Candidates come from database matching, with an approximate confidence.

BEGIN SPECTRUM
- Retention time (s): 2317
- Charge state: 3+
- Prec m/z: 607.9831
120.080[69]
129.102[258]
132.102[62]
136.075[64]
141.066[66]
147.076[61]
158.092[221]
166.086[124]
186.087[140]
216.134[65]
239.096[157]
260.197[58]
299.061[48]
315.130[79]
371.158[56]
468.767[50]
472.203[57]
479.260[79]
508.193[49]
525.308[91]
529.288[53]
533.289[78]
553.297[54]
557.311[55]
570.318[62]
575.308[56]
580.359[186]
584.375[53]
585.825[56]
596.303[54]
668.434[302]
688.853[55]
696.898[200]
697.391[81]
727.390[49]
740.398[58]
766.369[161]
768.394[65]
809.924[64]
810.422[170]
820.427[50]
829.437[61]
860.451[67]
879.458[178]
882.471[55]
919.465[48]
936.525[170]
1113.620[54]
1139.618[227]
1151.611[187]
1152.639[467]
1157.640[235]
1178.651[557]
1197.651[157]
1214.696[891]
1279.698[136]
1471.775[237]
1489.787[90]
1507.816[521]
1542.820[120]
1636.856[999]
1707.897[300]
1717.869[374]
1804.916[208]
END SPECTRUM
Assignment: NAEDIKSGKLSRELDF
Confidence: 99%
Next best: n/a
Mods: none | Monoisotopic mass: 1820.9268 Da | Explained intensity: 36% | Cleavages seen: 9 of 15 | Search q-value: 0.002 | Protein: Nucleobindin-1 (NUCB1, Q02818) | Location: 76-91 | Species: Homo sapiens | Residues whose order the peaks leave open: S7-K9, S11-D15
Fragment annotation:
120.080  Imm-F
158.092  a2
166.086  y1
186.087  b2
315.130  b3
696.898  y12++
766.369  y6
809.924  y14-H2O++
810.422  y14-NH3++
820.427  b15-NH3++
879.458  y7
1151.611  y10
1279.698  y11
1489.787  y13-H2O
1507.816  y13
1636.856  y14
1707.897  y15

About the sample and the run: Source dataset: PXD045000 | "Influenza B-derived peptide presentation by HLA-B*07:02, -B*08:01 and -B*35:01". The sample was sourced from Homo sapiens. Recorded for this sample: strain: C1R.B*07:02; material: B-lymphoblastoid cells; genotype: transfected with HLA-B*07:02; treatment: uninfected; extract: HLA class I peptides immunopurified with W6/32 antibody; fraction: pool 9. No protease was used to prepare these peptides. The instrument used was Q Exactive.